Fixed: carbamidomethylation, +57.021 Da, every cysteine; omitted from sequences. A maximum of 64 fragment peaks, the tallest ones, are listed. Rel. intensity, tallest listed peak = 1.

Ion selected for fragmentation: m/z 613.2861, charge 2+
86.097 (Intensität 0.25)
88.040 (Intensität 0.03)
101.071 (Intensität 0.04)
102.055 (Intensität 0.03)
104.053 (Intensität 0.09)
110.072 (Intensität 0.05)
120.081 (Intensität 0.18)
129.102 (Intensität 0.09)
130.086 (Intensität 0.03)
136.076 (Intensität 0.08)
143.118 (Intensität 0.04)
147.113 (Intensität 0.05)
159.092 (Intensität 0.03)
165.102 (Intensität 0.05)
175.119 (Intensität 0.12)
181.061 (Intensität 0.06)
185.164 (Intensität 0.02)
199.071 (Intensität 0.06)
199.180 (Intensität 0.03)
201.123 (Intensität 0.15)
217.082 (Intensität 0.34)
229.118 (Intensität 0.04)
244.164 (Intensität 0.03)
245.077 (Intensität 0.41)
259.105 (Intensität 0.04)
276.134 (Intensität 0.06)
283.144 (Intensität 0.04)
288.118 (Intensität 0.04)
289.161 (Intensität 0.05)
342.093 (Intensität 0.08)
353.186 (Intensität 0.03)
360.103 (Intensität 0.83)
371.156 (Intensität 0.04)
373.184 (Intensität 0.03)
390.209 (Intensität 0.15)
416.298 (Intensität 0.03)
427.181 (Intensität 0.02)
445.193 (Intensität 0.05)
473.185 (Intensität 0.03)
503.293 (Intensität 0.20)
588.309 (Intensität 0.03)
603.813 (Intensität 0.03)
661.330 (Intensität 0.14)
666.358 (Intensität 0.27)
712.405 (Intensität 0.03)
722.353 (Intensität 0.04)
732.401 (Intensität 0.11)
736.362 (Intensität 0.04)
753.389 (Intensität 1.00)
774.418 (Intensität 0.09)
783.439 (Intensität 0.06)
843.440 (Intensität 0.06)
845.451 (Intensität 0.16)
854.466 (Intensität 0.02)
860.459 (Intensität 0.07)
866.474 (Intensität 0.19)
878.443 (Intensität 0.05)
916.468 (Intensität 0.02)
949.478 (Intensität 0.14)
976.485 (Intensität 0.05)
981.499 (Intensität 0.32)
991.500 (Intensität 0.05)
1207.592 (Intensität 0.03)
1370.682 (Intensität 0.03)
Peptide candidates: {"DEDISYLTNR": 0.50, "DEDISYITNR": 0.50}
The I/L forms fit the peaks equally well.
Observed mass: 1224.558 Da
Matched peaks for the first candidate:
immonium L/I 86.097
a1 88.040
immonium E 102.055
immonium Y 136.076
y1 175.119
IS internal 201.123
a2 217.082
DI internal 229.118
b2 245.077
y2 289.161
b3-H2O 342.093
b3 360.103
y3-NH3 373.184
y3 390.209
a4 445.193
b4 473.185
y4 503.293
y5 666.358
y6-NH3 736.362
y6 753.389
y7 866.474
y8 981.499

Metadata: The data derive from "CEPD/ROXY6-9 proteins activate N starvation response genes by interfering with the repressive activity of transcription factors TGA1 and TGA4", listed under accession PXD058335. Sample from Arabidopsis thaliana. Sample details: strain: Col-0; material: root; treatment: biotin 150 µM, 1 h; extract: streptavidin pull-down of biotinylated proteins. Cleaved with trypsin. Spectra from Q Exactive HF. Multiply charged fragments may be listed at their singly charged m/z, since the data were charge-deconvoluted.